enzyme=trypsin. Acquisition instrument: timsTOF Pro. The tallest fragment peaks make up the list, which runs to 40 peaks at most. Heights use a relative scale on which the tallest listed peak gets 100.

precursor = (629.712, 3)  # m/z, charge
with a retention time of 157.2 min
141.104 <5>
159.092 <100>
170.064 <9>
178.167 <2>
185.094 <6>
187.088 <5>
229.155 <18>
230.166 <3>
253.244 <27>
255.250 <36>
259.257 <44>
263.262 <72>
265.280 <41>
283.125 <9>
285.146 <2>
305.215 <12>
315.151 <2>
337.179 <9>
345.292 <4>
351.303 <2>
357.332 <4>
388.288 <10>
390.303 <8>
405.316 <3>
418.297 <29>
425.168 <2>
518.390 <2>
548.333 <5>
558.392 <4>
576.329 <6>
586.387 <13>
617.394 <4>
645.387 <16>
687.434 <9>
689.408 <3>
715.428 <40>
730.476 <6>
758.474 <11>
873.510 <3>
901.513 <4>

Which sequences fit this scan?
#1 [TMTpro]-LPAEWPDK[TMTpro]LPL, confident

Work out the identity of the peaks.
159.09 is imm W, 715.43 is b4, 418.30 is b1, 229.16 is y2, 645.39 is internal-PDK[TMTpro], 586.39 is b3, 305.22 is intact tag, 758.47 is internal-PDK[TMTpro]L, 687.43 is a4, 390.30 is a1, 558.39 is a3, 901.51 is b5, 873.51 is a5

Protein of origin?
Prostaglandin reductase 1 (H671_2g5770, A0A061ILI0), residues 162 to 172 (not unique: other genes encoding it, 2).

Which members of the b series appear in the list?
b1, b3, b4 and b5.

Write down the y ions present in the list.
y2.

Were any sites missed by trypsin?
1, after K8.